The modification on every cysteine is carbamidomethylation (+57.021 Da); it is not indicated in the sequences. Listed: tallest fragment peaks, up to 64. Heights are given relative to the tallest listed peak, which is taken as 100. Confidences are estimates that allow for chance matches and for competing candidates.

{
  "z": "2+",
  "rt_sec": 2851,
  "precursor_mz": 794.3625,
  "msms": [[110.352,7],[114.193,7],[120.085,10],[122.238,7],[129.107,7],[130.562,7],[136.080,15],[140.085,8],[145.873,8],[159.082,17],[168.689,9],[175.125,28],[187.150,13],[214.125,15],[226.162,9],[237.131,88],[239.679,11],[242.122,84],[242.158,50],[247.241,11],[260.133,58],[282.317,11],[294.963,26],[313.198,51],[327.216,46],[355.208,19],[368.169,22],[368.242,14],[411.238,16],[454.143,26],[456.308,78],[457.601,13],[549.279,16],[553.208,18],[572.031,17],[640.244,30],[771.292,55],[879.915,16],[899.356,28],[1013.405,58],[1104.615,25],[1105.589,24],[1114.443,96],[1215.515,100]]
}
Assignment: TGTLTTNQM[+15.9949]SVCKM, 60% or something unlisted, 40%
Neutral mass: 1586.710 Da
Marked peaks:
1013.405  y8
1215.515  y10

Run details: The sample was taken from Homo sapiens. Precursor fragmentation: HCD.